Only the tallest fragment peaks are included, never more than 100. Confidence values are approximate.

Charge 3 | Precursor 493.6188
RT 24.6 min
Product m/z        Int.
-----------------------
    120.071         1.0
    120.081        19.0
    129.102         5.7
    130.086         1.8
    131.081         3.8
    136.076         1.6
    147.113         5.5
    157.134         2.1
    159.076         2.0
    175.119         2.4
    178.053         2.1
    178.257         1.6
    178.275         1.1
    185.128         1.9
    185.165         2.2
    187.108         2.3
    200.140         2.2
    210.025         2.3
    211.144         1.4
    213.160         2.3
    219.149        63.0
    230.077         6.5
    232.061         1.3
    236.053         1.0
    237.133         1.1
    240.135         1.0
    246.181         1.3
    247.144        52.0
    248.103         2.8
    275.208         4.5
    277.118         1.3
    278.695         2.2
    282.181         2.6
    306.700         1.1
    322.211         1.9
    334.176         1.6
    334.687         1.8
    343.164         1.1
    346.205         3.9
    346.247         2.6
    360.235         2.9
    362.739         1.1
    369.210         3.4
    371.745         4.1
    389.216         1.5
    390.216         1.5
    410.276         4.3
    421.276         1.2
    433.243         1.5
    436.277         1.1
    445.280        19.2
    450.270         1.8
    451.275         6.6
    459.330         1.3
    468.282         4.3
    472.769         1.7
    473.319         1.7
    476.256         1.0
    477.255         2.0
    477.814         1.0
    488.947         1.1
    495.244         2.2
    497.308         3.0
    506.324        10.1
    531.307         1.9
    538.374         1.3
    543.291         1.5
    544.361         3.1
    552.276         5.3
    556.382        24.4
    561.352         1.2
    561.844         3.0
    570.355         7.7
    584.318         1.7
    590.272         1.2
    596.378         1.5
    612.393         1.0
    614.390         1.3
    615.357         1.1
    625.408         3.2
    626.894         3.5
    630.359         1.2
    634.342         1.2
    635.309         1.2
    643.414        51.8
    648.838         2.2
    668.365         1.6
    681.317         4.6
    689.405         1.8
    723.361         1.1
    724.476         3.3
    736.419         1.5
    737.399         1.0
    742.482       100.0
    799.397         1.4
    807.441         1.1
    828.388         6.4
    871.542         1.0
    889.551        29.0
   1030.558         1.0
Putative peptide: VLVHTDAAQALGKR
Match confidence: probable
Other contenders: n/a
Molecular formula: C64H111N21O19 | Monoisotopic mass: 1477.8365 Da | Backbone bonds with an ion: 8 of 13 | From protein: Selenocysteine lyase (Scly, Q9JLI6) | Protein positions: 216-229 | Order taken from the database: V1-L2, T5-A8, G12-K13
Marked peaks: [(544.361, "y5"), (360.235, "y3"), (175.119, "y1"), (213.160, "b2"), (185.165, "a2"), (473.319, "y4"), (584.318, "y11++"), (807.441, "b8"), (1030.558, "y10")]
Probable second peptide in the scan: SAFEYGGQK (2+, m/z 493.73): y1 147.113, b2 159.076, y4 389.216, y5 552.276, y6 681.317, y7 828.388

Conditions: Sample origin: Mus musculus. Experimental condition: material: kidney; time: adult; extract: 80S ribosome (monosome) proteins. The peptides come from proteins digested with trypsin. Instrument and fragmentation method: Orbitrap Fusion Lumos, HCD.